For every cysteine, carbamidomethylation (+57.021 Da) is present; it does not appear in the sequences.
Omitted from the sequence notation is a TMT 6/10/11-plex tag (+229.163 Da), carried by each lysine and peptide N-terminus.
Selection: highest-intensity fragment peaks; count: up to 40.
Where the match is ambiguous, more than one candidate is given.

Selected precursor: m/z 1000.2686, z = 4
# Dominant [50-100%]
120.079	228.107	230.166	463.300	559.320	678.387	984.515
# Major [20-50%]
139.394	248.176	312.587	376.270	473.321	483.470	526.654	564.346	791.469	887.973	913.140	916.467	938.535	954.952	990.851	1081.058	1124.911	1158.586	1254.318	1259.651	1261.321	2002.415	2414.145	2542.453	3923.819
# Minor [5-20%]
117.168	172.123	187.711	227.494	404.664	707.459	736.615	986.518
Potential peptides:
  TLN[Deamidated]DELEIIEGM[Oxidation]KFDRGYISPYFINTSK (85%)
  none of these (15%)
Modified residues: deamidation on N3 and oxidation on M12
Formula: C173[13C]12H288N37[15N]3O55S
Precursor mass error: -13.7 ppm
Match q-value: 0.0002
From protein: 60 kDa heat shock protein, mitochondrial (Hspd1, P63038)
Taxon: Mus musculus
Observed mass: 3997.045 Da
Identified fragments: 376.270 y1+, 463.300 y2+, 564.346 y3+, 678.387 y4+, 791.469 y5+, 938.535 y6+, 887.973 y13++, 559.320 b3+, 916.467 b6+, 1158.586 b8+, 120.079 imm(F), 230.166 whole tag

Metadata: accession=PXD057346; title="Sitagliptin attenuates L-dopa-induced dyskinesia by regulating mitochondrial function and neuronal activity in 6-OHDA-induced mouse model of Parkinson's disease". The biological material was derived from Mus musculus. The study tests whether sitagliptin, an antidiabetic drug, reduces L-dopa-induced dyskinesia in a mouse model of Parkinson's disease made by unilateral 6-OHDA lesion. Lesioned mice received L-dopa with vehicle or with sitagliptin for 11 days, and striatal proteomes were compared by TMT 11-plex labelling with high-pH fractionation. Sample conditions: run type: fraction series; material: striatum; mixed conditions: vehicle + L-dopa and sitagliptin + L-dopa; fraction: fraction 05. Cleavage enzyme: trypsin. Recorded with HCD fragmentation (instrument: Orbitrap Exploris 240).